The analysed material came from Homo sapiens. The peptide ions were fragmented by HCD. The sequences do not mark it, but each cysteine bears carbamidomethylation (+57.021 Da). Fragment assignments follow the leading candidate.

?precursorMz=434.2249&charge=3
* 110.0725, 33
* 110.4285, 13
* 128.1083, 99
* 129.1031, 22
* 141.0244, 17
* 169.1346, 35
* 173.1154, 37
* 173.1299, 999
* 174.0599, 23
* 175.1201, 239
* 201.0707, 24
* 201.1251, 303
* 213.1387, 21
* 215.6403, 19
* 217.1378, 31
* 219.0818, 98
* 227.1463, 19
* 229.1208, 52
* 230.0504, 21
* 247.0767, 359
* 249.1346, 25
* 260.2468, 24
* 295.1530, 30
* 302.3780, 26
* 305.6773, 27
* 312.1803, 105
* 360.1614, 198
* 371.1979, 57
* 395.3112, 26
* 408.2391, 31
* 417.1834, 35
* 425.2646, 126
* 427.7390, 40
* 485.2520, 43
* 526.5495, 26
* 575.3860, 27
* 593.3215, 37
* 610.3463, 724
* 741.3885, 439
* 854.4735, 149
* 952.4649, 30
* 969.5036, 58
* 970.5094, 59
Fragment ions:
y1+ 175.1201
y2+ 312.1803
y3+ 425.2646
y3++ 213.1387
y5+ 610.3463
y5++ 305.6773
y6+ 741.3885
y6++ 371.1979
y7+ 854.4735
y7++ 427.7390
y8+ 969.5036
y8++ 485.2520
b2+ 201.1251
y2-NH3+ 295.1530
y3-NH3+ 408.2391
y5-NH3+ 593.3215
a2+ 173.1299
int. MD-CO 219.0818
int. DL 229.1208
int. MD 247.0767
int. MDL 360.1614
int. DLMG 417.1834
imm. H 110.0725
y8+ isotope 970.5094
Proposed sequence: TVMDLMGQLHR, 0.99
Modified residues: none
Elemental formula: C54H93N17O16S2
Monoisotopic mass: 1299.6428 Da
Error: +7.8 ppm